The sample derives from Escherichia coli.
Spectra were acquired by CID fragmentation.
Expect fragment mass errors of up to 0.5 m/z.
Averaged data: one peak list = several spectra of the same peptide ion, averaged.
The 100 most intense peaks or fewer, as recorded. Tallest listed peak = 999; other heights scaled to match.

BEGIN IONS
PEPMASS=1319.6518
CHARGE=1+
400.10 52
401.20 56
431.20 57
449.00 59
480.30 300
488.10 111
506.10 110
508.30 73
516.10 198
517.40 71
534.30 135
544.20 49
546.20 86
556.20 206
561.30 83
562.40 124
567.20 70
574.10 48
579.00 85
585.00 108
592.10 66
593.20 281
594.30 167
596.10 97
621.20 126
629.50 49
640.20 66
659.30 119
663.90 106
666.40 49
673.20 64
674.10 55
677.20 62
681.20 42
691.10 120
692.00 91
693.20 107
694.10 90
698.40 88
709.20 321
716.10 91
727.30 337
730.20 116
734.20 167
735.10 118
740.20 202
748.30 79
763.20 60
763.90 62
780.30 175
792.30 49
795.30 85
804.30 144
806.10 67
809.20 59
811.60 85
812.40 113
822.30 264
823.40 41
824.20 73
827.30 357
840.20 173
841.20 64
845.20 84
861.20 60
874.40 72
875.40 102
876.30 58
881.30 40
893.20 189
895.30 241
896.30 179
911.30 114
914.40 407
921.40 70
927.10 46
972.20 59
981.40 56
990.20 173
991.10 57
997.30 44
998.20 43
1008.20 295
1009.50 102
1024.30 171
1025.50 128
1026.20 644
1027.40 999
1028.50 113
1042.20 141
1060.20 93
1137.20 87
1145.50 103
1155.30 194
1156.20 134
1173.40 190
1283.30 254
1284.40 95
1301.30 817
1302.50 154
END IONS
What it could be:
#1 YELSSFIADFK (confident, 99%)
Chemical formula: C63H90N12O19 | Calculated mass: 1318.6445 Da | Share of listed intensity explained: 47% | Species: Escherichia coli | Stretches of unproven order: Y1-E2
Peak labels:
y4	480.30
y5	593.20
b6-H2O	709.20
b6	727.30
y6	740.20
b7-H2O	822.30
b7-H2O 13C	823.40
y7	827.30
b7	840.20
b7 13C	841.20
b8-H2O	893.20
b8	911.30
y8	914.40
b9-H2O	1008.20
y9-H2O	1009.50
b9	1026.20
y9	1027.40
y9 13C	1028.50
a10	1145.50
b10-H2O	1155.30
b10-H2O 13C	1156.20
b10	1173.40
p-H2O	1301.30